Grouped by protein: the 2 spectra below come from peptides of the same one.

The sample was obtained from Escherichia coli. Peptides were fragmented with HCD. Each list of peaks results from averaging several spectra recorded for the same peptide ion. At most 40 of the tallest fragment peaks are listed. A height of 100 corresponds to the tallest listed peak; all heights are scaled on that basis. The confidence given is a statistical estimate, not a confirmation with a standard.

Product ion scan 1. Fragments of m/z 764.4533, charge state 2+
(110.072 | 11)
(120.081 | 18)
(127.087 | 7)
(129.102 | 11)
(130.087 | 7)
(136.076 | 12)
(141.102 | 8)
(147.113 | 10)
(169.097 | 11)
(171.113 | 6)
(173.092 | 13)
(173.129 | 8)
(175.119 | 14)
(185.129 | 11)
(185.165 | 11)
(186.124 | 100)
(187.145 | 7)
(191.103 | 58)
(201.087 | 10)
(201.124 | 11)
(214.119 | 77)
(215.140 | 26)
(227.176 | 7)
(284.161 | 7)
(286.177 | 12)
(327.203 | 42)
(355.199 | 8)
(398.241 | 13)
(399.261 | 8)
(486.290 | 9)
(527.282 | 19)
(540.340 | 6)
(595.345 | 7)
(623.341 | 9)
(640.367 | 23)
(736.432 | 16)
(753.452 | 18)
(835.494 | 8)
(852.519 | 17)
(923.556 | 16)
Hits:
1) NVLAELLVATSLLTA - 0.99
Ions assigned:
(110.072 | 11) <unknown>
(120.081 | 18) <unknown>
(127.087 | 7) <unknown>
(129.102 | 11) <unknown>
(130.087 | 7) <unknown>
(136.076 | 12) <unknown>
(141.102 | 8) <unknown>
(147.113 | 10) <unknown>
(169.097 | 11) <unknown>
(171.113 | 6) <int. VA>
(173.092 | 13) <y(2)-H2O>
(173.129 | 8) <int. SL-CO>
(175.119 | 14) <unknown>
(185.129 | 11) <int. LA>
(185.165 | 11) <unknown>
(186.124 | 100) <a(2)>
(187.145 | 7) <int. LT-CO>
(191.103 | 58) <y(2)>
(201.087 | 10) <int. AE>
(201.124 | 11) <int. SL>
(214.119 | 77) <b(2)>
(215.140 | 26) <int. LT>
(227.176 | 7) <int. LL>
(284.161 | 7) <unknown>
(286.177 | 12) <y(3)-H2O>
(327.203 | 42) <b(3)>
(355.199 | 8) <unknown>
(398.241 | 13) <b(4)>
(399.261 | 8) <y(4)-H2O>
(486.290 | 9) <y(5)-H2O>
(527.282 | 19) <b(5)>
(540.340 | 6) <unknown>
(595.345 | 7) <unknown>
(623.341 | 9) <b(6)-NH3>
(640.367 | 23) <b(6)>
(736.432 | 16) <b(7)-NH3>
(753.452 | 18) <b(7)>
(835.494 | 8) <b(8)-NH3>
(852.519 | 17) <b(8)>
(923.556 | 16) <b(9)>

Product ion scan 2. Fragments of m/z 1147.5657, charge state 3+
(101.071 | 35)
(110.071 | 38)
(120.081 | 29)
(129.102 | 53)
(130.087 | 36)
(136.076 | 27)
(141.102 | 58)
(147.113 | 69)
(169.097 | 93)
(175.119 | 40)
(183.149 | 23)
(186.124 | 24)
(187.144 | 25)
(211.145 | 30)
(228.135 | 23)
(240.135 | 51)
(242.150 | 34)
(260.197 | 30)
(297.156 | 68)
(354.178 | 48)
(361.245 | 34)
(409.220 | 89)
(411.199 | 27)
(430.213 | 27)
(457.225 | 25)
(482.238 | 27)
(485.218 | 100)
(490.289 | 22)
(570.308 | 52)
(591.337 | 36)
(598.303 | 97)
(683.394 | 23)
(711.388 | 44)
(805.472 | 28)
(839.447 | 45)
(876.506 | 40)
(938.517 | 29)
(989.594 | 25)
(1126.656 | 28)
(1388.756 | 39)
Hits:
1) PAAGGMLLQVM(ox)PAQNAQQDDFDHLATLTETIK - 0.99
Ions assigned:
(101.071 | 35) <Imm-Q>
(110.071 | 38) <Imm-H>
(120.081 | 29) <Imm-F>
(129.102 | 53) <y(1)-H2O>
(130.087 | 36) <y(1)-NH3>
(136.076 | 27) <unknown>
(141.102 | 58) <a(2)>
(147.113 | 69) <y(1)>
(169.097 | 93) <b(2)>
(175.119 | 40) <unknown>
(183.149 | 23) <unknown>
(186.124 | 24) <unknown>
(187.144 | 25) <unknown>
(211.145 | 30) <unknown>
(228.135 | 23) <int. QV>
(240.135 | 51) <b(3)>
(242.150 | 34) <int. LQ>
(260.197 | 30) <y(2)>
(297.156 | 68) <b(4)>
(354.178 | 48) <b(5)>
(361.245 | 34) <y(3)>
(409.220 | 89) <unknown>
(411.199 | 27) <int. PAQN>
(430.213 | 27) <unknown>
(457.225 | 25) <a(6)>
(482.238 | 27) <int. PAQNA>
(485.218 | 100) <b(6)>
(490.289 | 22) <y(4)>
(570.308 | 52) <a(7)>
(591.337 | 36) <y(5)>
(598.303 | 97) <b(7)>
(683.394 | 23) <a(8)>
(711.388 | 44) <b(8)>
(805.472 | 28) <y(7)>
(839.447 | 45) <b(9)>
(876.506 | 40) <y(8)>
(938.517 | 29) <b(10)>
(989.594 | 25) <y(9)>
(1126.656 | 28) <y(10)>
(1388.756 | 39) <y(12)>

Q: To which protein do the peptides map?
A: 33 kDa chaperonin (hslO, P0A6Y5).

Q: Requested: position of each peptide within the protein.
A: NVLAELLVATSLLTA (43-57), PAAGGMLLQVMPAQNAQQDDFDHLATLTETIK (165-196).

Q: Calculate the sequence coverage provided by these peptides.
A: 47 of 292 residues; coverage 16%.